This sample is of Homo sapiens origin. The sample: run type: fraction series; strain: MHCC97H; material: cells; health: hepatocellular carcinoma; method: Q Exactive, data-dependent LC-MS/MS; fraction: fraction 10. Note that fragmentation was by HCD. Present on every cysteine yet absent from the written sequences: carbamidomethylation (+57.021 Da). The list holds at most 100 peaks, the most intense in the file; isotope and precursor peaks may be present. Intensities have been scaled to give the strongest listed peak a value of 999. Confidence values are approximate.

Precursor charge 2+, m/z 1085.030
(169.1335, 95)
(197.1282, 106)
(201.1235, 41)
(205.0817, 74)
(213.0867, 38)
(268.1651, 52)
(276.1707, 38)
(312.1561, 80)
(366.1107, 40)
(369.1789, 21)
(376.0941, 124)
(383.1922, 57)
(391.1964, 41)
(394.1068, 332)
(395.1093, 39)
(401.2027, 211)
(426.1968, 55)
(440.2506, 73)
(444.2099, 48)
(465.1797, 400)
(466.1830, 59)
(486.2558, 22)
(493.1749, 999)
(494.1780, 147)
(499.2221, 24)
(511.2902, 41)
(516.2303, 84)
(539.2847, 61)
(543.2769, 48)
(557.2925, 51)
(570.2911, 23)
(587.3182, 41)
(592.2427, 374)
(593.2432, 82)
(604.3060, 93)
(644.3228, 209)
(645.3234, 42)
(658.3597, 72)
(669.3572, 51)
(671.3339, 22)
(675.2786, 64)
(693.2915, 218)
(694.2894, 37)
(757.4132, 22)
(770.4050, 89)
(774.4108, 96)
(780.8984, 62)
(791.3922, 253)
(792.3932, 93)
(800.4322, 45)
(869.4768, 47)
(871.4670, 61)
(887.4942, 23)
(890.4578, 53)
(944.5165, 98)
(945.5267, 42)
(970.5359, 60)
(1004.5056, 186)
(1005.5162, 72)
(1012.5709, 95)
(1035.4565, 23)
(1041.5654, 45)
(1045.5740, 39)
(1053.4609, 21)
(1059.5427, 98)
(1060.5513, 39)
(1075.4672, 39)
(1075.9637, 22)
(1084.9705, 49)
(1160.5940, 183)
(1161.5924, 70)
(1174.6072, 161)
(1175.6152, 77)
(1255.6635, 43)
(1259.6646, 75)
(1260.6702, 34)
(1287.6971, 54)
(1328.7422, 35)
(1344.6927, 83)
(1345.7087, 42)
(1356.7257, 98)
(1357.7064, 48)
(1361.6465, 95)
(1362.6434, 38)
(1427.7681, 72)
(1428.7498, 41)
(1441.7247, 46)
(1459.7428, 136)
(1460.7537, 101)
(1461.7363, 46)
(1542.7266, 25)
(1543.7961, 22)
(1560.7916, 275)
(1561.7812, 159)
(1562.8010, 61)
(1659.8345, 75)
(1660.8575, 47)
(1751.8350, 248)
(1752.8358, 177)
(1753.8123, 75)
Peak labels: y2 (205.0817), y4 (401.2027), y5 (516.2303), y6 (644.3228), y7 (791.3922), y8 (890.4578), y9 (1004.5056), y11 (1174.6072), y12 (1287.6971), y14 (1459.7428), y15 (1560.7916), y15(2+) (780.8984), y4-H2O (383.1922), y14-H2O (1441.7247), b13-NH3 (1361.6465), b16-NH3 (1751.8350), int PVA (268.1651), int DPV (312.1561), int FKD (391.1964), int KDPV (440.2506), y6 13C (645.3234), y7 13C (792.3932), y9 13C (1005.5162), y11 13C (1175.6152), b13-NH3 13C (1362.6434), y14 13C (1460.7537), b16-NH3 13C (1752.8358)
Interpretation: CSYVVTN[Deamidated]GLGINVFKDPVAD
Match probability: 99%
Other candidates: n/a
Modifications: deamidation on N7 | Formula: C96H149N23O32S | Matched intensity: 33% | Bonds covered: 11 of 19 | From protein: Nicotinamide phosphoribosyltransferase (NAMPT, P43490) | Location: 401-420 | Measured neutral mass: 2168.045 Da | Order not shown by the fragments: C1-V5, N7-G8, G10-I11, P17-V18, A19-D20